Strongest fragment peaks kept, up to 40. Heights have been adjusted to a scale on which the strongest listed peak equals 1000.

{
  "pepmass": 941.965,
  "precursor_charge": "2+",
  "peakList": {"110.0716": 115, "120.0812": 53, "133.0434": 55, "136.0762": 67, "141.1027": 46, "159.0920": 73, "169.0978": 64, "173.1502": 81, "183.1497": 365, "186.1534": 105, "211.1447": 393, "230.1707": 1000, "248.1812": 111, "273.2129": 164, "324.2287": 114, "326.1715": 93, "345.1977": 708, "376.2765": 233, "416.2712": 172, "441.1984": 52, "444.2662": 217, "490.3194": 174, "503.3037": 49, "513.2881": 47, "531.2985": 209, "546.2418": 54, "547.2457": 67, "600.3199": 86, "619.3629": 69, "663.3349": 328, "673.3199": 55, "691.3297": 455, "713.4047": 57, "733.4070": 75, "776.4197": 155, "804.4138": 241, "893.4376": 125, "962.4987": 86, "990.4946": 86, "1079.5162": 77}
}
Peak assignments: 376.2765 y1, 490.3194 y2, 619.3629 y3, 733.4070 y4, 893.4376 y5, 1079.5162 y6, 345.1977 b1, 444.2662 b2, 531.2985 b3, 691.3297 b4, 804.4138 b5, 990.4946 b6, 513.2881 b3-18, 673.3199 b4-18, 416.2712 a2, 503.3037 a3, 663.3349 a4, 776.4197 a5, 962.4987 a6, 133.0434 C(cam) immonium, 159.0920 W immonium, 230.1707 intact tag
Best candidate: [+229.1629]-N[+0.9840]VSC[+57.0215]LWC[+57.0215]NENK[+229.1629] (99%)
Chemical formula: C74[13C]8H129N19[15N]2O25S2
Share of listed intensity explained: 69%
Cleavages seen: 10 of 10
Taxon: Mus musculus
Measured neutral mass: 1881.915 Da
Order taken from the database: none

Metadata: The sample was obtained from Mus musculus. The sample: strain: C57BL/6J; material: pancreatic islets.